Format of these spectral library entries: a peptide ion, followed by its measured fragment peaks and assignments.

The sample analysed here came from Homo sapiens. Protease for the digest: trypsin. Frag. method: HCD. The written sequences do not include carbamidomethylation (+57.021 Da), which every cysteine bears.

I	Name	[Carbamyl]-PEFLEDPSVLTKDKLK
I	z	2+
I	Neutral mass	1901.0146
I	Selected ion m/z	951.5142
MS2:
120.081/59 <imm F>
129.102/55 <y1-H2O>
141.066/424 <b1>
147.112/30 <y1>
185.092/29 <internal PS>
199.107/32
227.102/160
233.165/99 <internal FL-CO>
242.113/94 <a2>
243.133/28 <internal LE>
253.082/46
260.196/45 <y2>
261.159/71 <internal FL>
266.149/28 <internal PSV-H2O>
270.108/999 <b2>
284.160/71 <internal PSV>
358.160/45 <internal LED>
369.249/28
372.224/38 <internal KDK>
374.170/123
388.291/64 <y3>
389.181/269 <a3>
390.203/62 <internal EFL>
397.243/43 <internal PSVL>
417.176/831 <b3>
459.259/43
473.272/36 <internal TKDK>
485.307/28 <y4-H2O>
498.291/33 <internal PSVLT>
503.317/90 <y4>
505.229/84 <internal FLED>
530.260/155 <b4>
564.851/57 <y10^2+>
586.355/71
616.297/46
626.386/39 <internal PSVLTK>
631.411/90 <y5>
699.436/39
731.323/97
732.460/143 <y6>
741.414/81
743.429/32 <y13^2+>
816.960/38 <y14^2+>
817.465/47 <y14^2+ iso1>
845.543/145 <y7>
856.439/38
869.509/109
919.478/33
930.013/68
944.610/38 <y8>
964.582/50
982.591/136
984.533/31
1031.646/50 <y9>
1097.621/45
1110.683/83 <y10-H2O>
1113.571/30
1128.696/798 <y10>
1226.659/53
1243.722/216 <y11>
1354.754/71 <y12-H2O>
1372.766/235 <y12>
1485.850/175 <y13>
1632.914/62 <y14>
Confidence: 99%

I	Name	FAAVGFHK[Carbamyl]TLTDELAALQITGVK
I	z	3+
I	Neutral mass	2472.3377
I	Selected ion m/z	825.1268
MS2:
191.118/200 <a2>
201.123/670
215.138/98 <internal TL>
217.081/91 <internal TD>
219.112/505 <b2>
226.119/218
229.118/490
234.144/246
242.149/100 <internal LQ>
244.129/94
245.076/112 <internal DE>
247.143/99
290.150/390 <b3>
303.202/299 <y3>
346.124/125 <internal TDE>
361.225/98
404.250/418 <y4>
517.336/313 <y5>
586.319/101
623.363/99
628.369/125 <y6-NH3>
635.831/80
641.835/340
645.391/321 <y6>
649.333/82
657.830/106 <b12-NH3^2+>
666.343/105 <b12^2+>
709.364/97
722.351/124 <b13-NH3^2+>
730.865/248 <b13^2+>
731.359/303
749.391/100
758.481/617 <y7>
762.371/91
787.414/91 <b14^2+>
789.407/82
796.448/81
819.100/78 <precursor-H2O^3+>
819.423/214
819.747/81
829.514/999 <y8>
858.449/81 <b16^2+>
885.428/121
892.511/102
900.556/932 <y9>
935.980/80
944.479/520
944.972/659
1002.520/85 <b9>
1003.514/99
1009.038/82
1013.628/221 <y10>
1040.468/240
1041.495/105
1064.504/83
1066.056/97
1098.566/85 <b10-NH3>
1115.598/118 <b10>
1123.073/123
1124.594/84
1142.674/86 <y11>
1317.673/83
1460.711/90 <b13>
1462.704/93
Confidence: 85%
Close rivals: [Carbamyl]-FAAVGFHKTLTDELAALQITGVK, probability 5%